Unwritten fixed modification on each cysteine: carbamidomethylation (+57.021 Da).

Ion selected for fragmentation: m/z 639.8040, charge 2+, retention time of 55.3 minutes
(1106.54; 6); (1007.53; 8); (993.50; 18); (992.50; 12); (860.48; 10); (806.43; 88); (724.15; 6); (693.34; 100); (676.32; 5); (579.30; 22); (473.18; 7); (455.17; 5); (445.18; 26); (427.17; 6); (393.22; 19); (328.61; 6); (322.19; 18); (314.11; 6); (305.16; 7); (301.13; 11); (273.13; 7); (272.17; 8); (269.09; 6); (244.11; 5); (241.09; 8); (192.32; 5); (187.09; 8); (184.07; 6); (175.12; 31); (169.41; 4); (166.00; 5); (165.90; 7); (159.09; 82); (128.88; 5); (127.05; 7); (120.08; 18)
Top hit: GDGGWINWAFR
Probability correct: 99%
Chemical formula: C60H79N17O15
Calculated mass: 1277.5942 Da
Precursor mass error: -0.6 ppm
Share of listed intensity explained: 79%
Bond coverage: 8 of 10
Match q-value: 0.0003
Neutral mass: 1277.593 Da
Order not shown by the fragments: G1-D2
Fragment matches: 175.12 y1; 322.19 y2; 393.22 y3; 579.30 y4; 693.34 y5; 806.43 y6; 992.50 y7; 1106.54 y9; 473.18 b5; 305.16 y2-NH3; 676.32 y5-NH3; 269.09 b4-H2O; 455.17 b5-H2O; 445.18 a5; 244.11 int. GW; 273.13 int. NW-CO; 301.13 int. NW; 120.08 imm F; 159.09 imm W

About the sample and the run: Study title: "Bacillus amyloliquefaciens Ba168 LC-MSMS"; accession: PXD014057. The sample was taken from Bacillus amyloliquefaciens. Conditions of this sample: strain: Ba168 (CGMCC 6462); material: culture supernatant proteins; medium: inorganic nitrogen medium (glucose, ammonium sulfate); time: 72 h; extract: ammonium sulfate precipitate, tryptic digest. The peptides come from proteins digested with trypsin. Which instrument? Q Exactive.